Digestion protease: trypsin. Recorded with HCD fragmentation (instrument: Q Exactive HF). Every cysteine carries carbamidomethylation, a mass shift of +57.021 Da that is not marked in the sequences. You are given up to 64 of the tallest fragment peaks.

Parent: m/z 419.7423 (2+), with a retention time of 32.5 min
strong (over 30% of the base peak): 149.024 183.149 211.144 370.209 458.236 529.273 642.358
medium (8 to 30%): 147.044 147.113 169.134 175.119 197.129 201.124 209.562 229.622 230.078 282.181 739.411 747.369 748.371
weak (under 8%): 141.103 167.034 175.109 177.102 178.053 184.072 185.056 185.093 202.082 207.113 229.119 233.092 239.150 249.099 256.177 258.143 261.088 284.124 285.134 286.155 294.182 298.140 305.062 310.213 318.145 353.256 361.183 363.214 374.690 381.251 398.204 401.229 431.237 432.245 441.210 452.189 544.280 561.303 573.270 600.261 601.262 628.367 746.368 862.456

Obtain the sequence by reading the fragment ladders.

The precursor ion at m/z 419.7423 carries charge 2+, so its neutral mass is 837.470 Da.

Reading the y ions from the C-terminus, with water plus a proton (19.018) as the start:
y1 175.119: +156.101 = R
y? 361.183: +186.064 = a gap, perhaps W, or A + D, or E + G
y? 458.236: +97.053 = P
y? 529.273: +71.037 = A
y? 642.358: +113.085 = L/I
y? 739.411: +97.053 = P
Spacing between the final y ion and MH+: 99.07 = V

From the N-terminus, the b series, with one proton (1.007) as its origin:
b2 197.129: +196.122 = a gap, perhaps P + V
b3 310.213: +113.084 = L/I
b4 381.251: +71.038 = A

These singly charged ions give only part of the sequence: VPLAP{186.064}R. Mass does not tell L from I, so L stands for either.

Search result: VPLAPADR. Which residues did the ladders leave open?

AD accounts for the 186.064 gap (calc. 186.064).
Total: 837.471 Da calculated, 837.470 Da from the precursor.

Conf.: 99%
Peak annotations:
m/z 175.119: y1
m/z 361.183: y3
m/z 458.236: y4
m/z 229.622: y4^2
m/z 529.273: y5
m/z 642.358: y6
m/z 739.411: y7
m/z 370.209: y7^2
m/z 197.129: b2
m/z 310.213: b3
m/z 381.251: b4
m/z 441.210: y4-17
m/z 169.134: a2
m/z 353.256: a4
m/z 183.149: internal PL-28
m/z 211.144: internal PL
m/z 282.181: internal PLA
m/z 284.124: internal PAD